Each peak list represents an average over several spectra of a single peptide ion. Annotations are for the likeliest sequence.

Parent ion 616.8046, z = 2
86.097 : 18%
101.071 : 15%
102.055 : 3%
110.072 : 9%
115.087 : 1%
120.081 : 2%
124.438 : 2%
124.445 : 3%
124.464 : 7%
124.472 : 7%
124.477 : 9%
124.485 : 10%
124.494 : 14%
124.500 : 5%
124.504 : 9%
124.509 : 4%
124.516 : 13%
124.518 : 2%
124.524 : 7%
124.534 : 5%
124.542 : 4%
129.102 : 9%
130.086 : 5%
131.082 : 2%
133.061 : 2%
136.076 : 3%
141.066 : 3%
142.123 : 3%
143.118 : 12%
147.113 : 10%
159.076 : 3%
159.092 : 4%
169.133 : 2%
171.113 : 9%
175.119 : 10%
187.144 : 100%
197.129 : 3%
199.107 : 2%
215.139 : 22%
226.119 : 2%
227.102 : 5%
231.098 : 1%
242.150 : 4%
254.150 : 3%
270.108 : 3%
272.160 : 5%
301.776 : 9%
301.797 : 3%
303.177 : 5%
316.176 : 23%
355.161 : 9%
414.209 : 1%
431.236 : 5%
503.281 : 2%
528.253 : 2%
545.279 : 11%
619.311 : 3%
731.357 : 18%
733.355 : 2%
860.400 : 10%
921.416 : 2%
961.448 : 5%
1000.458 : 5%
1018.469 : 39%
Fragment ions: y1 = 175.12; y2 = 303.18; y3 = 431.24; y4 = 545.28; y5 = 731.36; y6 = 860.40; y7 = 961.45; y8 = 1018.47; b2 = 215.14; b3 = 272.16; y3-17 = 414.21; y4-17 = 528.25; y8-18 = 1000.46; b2-18 = 197.13; b3-18 = 254.15; a2 = 187.14; internal GT-28 = 131.08; internal GT-18 = 141.07; internal LG-28 = 143.12; internal GT = 159.08; internal LG = 171.11; internal TE = 231.10; immonium L/I = 86.10; immonium Q = 101.07; immonium E = 102.06; immonium W = 159.09
Plausible peptides:
  TLGTEWNQQR (0.99)
Mods: none
Formula: C52H81N17O18
Calculated mass: 1231.5945 Da
Intensity explained: 59%
From protein: Ferrienterobactin receptor (fepA, P05825)
Protein positions: 386-395
Species: Escherichia coli
Residues the ladder does not order: T1-L2

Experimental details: Biological source: Escherichia coli. Frag. method: HCD.